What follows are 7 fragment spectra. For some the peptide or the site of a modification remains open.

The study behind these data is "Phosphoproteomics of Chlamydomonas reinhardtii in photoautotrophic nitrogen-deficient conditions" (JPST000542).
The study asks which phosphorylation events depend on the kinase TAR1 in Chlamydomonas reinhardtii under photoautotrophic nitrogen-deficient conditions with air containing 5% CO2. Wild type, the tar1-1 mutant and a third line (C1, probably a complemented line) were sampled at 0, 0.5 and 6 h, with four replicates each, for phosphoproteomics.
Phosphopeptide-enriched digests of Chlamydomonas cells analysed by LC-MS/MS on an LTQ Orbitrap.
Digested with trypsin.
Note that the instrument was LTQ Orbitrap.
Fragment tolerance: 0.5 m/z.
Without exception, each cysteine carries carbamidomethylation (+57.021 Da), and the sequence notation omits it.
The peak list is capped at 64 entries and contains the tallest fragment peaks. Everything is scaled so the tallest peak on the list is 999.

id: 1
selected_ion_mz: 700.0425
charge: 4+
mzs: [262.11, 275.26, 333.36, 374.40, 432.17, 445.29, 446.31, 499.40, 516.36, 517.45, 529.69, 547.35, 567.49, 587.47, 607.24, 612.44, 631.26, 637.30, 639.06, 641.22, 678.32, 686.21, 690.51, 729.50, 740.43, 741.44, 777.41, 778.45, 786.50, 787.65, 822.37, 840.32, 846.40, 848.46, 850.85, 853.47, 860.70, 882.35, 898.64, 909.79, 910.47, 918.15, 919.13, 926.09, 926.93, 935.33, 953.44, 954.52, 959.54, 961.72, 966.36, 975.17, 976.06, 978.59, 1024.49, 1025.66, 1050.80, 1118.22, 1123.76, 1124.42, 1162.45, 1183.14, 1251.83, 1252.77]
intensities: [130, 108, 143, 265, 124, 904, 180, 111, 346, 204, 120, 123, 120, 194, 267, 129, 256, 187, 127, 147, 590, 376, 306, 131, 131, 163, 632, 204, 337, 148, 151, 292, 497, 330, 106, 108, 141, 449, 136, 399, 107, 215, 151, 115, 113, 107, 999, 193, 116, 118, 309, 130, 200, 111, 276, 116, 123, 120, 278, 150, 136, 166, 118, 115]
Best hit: TASCAGTACVNS[Phospho]FGDEQLAVDMVADK (confidence 0.65); or T[Phospho]ASCAGTACVNSFGDEQLAVDMVADK (confidence 0.10); or TAS[Phospho]CAGTACVNSFGDEQLAVDMVADK (confidence 0.10); or none of these (confidence 0.15)
Positional isomers that this scan does not fully resolve.
Fragment assignments for the first candidate: 262.11 -> y2, 333.36 -> y3, 432.17 -> y4, 631.26 -> b7-H2O, 678.32 -> y6, 741.44 -> b15-H3PO4++, 777.41 -> y7, 778.45 -> y7 iso1, 848.46 -> y8, 909.79 -> y16++ or b17-H2O++, 959.54 -> y17++, 966.36 -> b18-H2O++, 1118.22 -> b21++, 1162.45 -> b12-H3PO4

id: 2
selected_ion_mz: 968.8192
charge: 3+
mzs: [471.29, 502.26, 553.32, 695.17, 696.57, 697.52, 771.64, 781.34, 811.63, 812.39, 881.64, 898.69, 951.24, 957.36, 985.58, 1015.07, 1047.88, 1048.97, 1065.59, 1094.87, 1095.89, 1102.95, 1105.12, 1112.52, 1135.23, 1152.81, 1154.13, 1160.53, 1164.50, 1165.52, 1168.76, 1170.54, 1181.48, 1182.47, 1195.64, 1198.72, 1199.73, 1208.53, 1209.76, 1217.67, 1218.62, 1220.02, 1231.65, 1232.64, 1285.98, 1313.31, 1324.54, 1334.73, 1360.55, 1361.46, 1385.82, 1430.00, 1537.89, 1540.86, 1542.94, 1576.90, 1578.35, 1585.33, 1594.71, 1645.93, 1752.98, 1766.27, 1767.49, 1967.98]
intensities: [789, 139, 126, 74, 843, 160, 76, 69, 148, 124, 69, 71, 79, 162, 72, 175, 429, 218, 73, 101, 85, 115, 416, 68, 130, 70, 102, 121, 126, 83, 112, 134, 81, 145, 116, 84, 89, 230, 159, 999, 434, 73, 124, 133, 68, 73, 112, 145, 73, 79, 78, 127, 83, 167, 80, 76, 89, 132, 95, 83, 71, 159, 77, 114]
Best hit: SPVFAS[Phospho]PLVADPVSFSALDLDPGAPQVK (confidence 0.60); or S[Phospho]PVFASPLVADPVSFSALDLDPGAPQVK (confidence 0.15); or SPVFASPLVADPVS[Phospho]FSALDLDPGAPQVK (confidence 0.10); or none of these (confidence 0.15)
Positional isomers that this scan does not fully resolve.
Fragment assignments for the first candidate: 471.29 -> y4, 502.26 -> b5, 696.57 -> y7, 697.52 -> y7 iso1, 781.34 -> b8-H3PO4, 1047.88 -> b20++, 1105.12 -> b21++, 1164.50 -> b11, 1165.52 -> b11 iso1, 1168.76 -> b24-H3PO4++, 1182.47 -> b23++, 1208.53 -> b24-H2O++, 1217.67 -> b24++, 1594.71 -> b15, 1752.98 -> b17

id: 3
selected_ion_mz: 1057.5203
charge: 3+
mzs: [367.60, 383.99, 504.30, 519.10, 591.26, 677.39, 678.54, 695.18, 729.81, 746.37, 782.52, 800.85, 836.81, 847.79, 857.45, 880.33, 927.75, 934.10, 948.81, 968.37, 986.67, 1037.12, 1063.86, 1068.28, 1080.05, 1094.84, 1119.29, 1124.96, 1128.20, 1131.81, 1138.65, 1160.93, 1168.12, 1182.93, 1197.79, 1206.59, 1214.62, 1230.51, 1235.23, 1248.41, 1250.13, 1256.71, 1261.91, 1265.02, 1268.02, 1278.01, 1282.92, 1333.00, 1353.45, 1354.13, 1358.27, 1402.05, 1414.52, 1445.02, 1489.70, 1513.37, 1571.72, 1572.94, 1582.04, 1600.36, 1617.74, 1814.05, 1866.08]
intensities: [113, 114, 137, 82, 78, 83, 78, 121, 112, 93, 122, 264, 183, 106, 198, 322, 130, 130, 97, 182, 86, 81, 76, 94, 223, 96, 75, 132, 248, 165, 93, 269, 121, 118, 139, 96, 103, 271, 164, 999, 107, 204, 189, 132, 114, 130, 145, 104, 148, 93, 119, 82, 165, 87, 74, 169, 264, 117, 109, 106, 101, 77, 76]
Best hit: VT[Phospho]QQSALSSVS[Phospho]PLLPLEENTLIVSELDK (confidence 0.25); or VT[Phospho]QQSALSS[Phospho]VSPLLPLEENTLIVSELDK (confidence 0.15); or VTQQS[Phospho]ALSSVS[Phospho]PLLPLEENTLIVSELDK (confidence 0.15); or VTQQS[Phospho]ALSS[Phospho]VSPLLPLEENTLIVSELDK (confidence 0.10); or none of these (confidence 0.35)
Positional isomers that this scan does not fully resolve.
Fragment assignments for the first candidate: 504.30 -> y4, 591.26 -> y5, 677.39 -> b6-H2O, 695.18 -> b6, 800.85 -> y14++, 857.45 -> y15++, 1119.29 -> b20-H2O++, 1128.20 -> b20++, 1131.81 -> y10, 1138.65 -> y20++, 1230.51 -> b11-H2O, 1248.41 -> b11, 1333.00 -> y25-H3PO4++, 1571.72 -> b14

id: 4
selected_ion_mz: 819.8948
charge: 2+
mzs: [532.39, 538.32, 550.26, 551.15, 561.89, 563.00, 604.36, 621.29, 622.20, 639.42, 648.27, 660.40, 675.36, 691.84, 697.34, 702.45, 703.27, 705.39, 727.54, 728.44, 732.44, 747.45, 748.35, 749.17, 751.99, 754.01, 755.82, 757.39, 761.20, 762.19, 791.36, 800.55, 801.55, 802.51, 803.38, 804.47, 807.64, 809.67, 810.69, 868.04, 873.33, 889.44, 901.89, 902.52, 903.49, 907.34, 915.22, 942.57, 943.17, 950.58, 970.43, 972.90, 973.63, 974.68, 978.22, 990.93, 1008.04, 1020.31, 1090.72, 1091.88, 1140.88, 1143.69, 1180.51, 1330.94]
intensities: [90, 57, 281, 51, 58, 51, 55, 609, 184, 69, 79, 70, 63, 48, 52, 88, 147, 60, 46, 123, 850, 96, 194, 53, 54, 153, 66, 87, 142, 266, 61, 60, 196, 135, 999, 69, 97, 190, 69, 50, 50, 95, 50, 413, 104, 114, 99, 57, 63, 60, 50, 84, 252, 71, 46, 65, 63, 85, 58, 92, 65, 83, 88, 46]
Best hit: TS[Phospho]LNGLAVAPTSSGGAR (confidence 0.45); or T[Phospho]SLNGLAVAPTSSGGAR (confidence 0.45)
Positional isomers that this scan does not fully resolve.
Fragment assignments for the first candidate: 639.42 -> b7-H3PO4, 648.27 -> b6-H2O, 732.44 -> y8, 803.38 -> y9, 804.47 -> y9 iso1, 809.67 -> b9-H3PO4, 810.69 -> b9-H3PO4 iso1, 889.44 -> b9-H2O, 902.52 -> y10, 903.49 -> y10 iso1, 907.34 -> b9, 973.63 -> y11, 974.68 -> y11 iso1, 1143.69 -> y13

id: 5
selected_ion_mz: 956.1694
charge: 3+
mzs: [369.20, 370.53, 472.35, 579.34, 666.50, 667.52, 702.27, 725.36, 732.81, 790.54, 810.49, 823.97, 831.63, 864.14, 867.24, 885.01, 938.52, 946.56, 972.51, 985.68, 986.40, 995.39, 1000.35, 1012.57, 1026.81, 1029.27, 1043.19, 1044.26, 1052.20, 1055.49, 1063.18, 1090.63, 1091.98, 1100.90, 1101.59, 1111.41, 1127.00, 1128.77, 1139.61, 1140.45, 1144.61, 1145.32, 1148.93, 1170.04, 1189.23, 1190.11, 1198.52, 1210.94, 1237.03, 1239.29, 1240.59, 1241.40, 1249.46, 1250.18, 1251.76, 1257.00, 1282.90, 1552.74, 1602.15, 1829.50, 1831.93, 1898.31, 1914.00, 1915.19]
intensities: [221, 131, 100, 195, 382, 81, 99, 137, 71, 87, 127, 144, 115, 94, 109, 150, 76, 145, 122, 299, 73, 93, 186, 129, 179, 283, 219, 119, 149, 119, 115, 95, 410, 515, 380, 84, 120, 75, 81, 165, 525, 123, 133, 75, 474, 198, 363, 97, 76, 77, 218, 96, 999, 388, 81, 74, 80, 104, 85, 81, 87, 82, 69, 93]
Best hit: TTAVVPVAASPGPGLVTATS[Phospho]ETLSPLPPR (confidence 0.35); or TTAVVPVAASPGPGLVTAT[Phospho]SETLSPLPPR (confidence 0.20); or TTAVVPVAASPGPGLVT[Phospho]ATSETLSPLPPR (confidence 0.20); or TTAVVPVAAS[Phospho]PGPGLVTATSETLSPLPPR (confidence 0.05); or none of these (confidence 0.20)
Positional isomers that this scan does not fully resolve.
Fragment assignments for the first candidate: 369.20 -> y3, 472.35 -> b5, 579.34 -> y5, 666.50 -> y6, 667.52 -> y6 iso1, 725.36 -> y13++, 810.49 -> b9, 831.63 -> y15++, 985.68 -> y19++, 1029.27 -> y20++, 1052.20 -> b23-H3PO4++, 1091.98 -> b23-H2O++, 1100.90 -> b23++ or y23-H3PO4++, 1144.61 -> b24++, 1189.23 -> y24-H2O++, 1198.52 -> y24++, 1240.59 -> b26-H2O++, 1249.46 -> b27-H3PO4++ or b26++

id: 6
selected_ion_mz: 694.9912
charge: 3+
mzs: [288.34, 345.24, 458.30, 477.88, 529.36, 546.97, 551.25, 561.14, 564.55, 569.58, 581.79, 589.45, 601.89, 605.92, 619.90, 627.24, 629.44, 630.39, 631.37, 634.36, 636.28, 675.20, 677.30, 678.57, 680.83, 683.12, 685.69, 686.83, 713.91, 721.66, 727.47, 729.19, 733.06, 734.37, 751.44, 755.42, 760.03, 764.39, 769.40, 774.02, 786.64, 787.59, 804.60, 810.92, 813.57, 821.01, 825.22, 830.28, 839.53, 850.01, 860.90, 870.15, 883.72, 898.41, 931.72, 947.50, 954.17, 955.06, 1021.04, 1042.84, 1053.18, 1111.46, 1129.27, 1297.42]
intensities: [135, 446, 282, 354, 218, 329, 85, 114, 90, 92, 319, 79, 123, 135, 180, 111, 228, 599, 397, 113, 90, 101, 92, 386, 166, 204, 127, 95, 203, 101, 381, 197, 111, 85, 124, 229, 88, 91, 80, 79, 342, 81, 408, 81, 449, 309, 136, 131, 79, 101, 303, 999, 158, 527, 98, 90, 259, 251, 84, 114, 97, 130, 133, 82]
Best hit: S[Phospho]LGTGPGTGGPS[Phospho]PAGVTALGIR (confidence 0.55); or SLGT[Phospho]GPGTGGPS[Phospho]PAGVTALGIR (confidence 0.20); or S[Phospho]LGT[Phospho]GPGTGGPSPAGVTALGIR (confidence 0.10); or S[Phospho]LGTGPGT[Phospho]GGPSPAGVTALGIR (confidence 0.05)
Positional isomers that this scan does not fully resolve.
Fragment assignments for the first candidate: 288.34 -> y2, 345.24 -> y3, 458.30 -> y4, 477.88 -> y10++, 529.36 -> y5, 561.14 -> y11++ or y12-H3PO4++, 589.45 -> y13-H3PO4++, 630.39 -> y6, 678.57 -> b16-H3PO4++, 727.47 -> b16++, 729.19 -> b17-H3PO4++ or y7, 751.44 -> b8, 764.39 -> b18-H3PO4++, 774.02 -> y18-H3PO4++, 786.64 -> y8, 787.59 -> y8 iso1, 804.60 -> b18-H2O++, 813.57 -> b18++, 821.01 -> b19-H3PO4++, 839.53 -> y9-H2O, 860.90 -> b19-H2O++, 870.15 -> b19++, 898.41 -> b20++, 1129.27 -> b12, 1297.42 -> b14

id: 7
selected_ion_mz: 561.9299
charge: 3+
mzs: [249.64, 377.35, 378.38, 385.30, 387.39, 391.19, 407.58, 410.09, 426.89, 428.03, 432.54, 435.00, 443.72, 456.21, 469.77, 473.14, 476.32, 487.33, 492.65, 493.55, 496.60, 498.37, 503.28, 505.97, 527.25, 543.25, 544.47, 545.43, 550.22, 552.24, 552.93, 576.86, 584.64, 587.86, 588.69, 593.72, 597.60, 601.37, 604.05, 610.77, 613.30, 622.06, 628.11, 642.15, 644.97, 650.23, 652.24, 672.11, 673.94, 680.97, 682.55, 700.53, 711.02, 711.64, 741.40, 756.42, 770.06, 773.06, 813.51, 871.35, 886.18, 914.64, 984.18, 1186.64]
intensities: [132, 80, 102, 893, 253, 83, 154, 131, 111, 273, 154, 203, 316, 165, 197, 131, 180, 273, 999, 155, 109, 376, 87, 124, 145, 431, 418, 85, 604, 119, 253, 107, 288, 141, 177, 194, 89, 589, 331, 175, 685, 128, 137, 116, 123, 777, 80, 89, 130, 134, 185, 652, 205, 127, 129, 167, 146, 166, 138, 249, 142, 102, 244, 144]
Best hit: M[Oxidation]NNLS[Phospho]TNLSDLPLR (confidence 0.75); or M[Oxidation]NNLST[Phospho]NLSDLPLR (confidence 0.10)
Positional isomers that this scan does not fully resolve.
Fragment assignments for the first candidate: 385.30 -> y3, 387.39 -> b7-H3PO4++, 407.58 -> y7++, 443.72 -> b8-H3PO4++, 487.33 -> b9-H3PO4++, 492.65 -> b8++, 498.37 -> y4, 527.25 -> b9-H2O++, 593.72 -> b10++, 601.37 -> b11-H3PO4++, 613.30 -> y5, 650.23 -> b11++, 700.53 -> y6, 813.51 -> y7, 871.35 -> b7, 1186.64 -> b10